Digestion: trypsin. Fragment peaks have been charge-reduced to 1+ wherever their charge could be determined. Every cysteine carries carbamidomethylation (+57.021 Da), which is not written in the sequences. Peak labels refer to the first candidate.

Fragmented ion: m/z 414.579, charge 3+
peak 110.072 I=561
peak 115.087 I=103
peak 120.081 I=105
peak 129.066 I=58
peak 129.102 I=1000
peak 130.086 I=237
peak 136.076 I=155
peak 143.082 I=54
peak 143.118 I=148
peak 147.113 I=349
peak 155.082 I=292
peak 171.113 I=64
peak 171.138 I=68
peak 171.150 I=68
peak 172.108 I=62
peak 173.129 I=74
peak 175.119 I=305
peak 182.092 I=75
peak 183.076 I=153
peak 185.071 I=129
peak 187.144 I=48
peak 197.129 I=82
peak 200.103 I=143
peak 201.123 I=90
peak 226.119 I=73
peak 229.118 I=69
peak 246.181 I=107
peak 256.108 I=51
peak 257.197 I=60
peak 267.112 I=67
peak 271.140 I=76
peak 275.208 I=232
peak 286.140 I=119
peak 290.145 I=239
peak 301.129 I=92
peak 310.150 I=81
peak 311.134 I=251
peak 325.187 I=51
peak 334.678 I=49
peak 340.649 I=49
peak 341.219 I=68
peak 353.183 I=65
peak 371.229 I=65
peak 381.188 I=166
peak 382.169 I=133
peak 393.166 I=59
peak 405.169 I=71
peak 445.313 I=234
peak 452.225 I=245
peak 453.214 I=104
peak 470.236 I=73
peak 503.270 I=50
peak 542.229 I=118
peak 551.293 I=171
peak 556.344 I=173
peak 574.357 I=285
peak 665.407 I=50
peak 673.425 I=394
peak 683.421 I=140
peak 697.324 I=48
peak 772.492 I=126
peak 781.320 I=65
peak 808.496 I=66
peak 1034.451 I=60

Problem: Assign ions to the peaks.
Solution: 147.113 (y1); 275.208 (y2); 445.313 (y4); 574.357 (y5); 673.425 (y6); 772.492 (y7); 200.103 (b2); 470.236 (b5); 129.102 (y1-H2O); 130.086 (y1-NH3); 257.197 (y2-H2O); 556.344 (y5-H2O); 182.092 (b2-H2O); 183.076 (b2-NH3); 310.150 (b3-H2O); 311.134 (b3-NH3); 381.188 (b4-H2O); 382.169 (b4-NH3); 452.225 (b5-H2O); 453.214 (b5-NH3); 551.293 (b6-H2O); 172.108 (a2); 115.087 (int AA-CO); 143.082 (int AA); 143.118 (int AV-CO); 171.113 (int AV); 201.123 (int VE-CO); 229.118 (int VE); 271.140 (int AQA); 286.140 (int VEG); 341.219 (int AAVV)

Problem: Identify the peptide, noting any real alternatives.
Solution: QAQAAVVEGIKK - 99%

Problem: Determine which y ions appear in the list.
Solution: y1, y2, y4, y5, y6 and y7.

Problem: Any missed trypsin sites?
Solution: 1, located after K11.

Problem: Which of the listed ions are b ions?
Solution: b2 and b5.

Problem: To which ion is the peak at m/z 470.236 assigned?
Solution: At m/z 470.236 the ion is b5, which denotes the first 5 residues (QAQAA), charge 1+.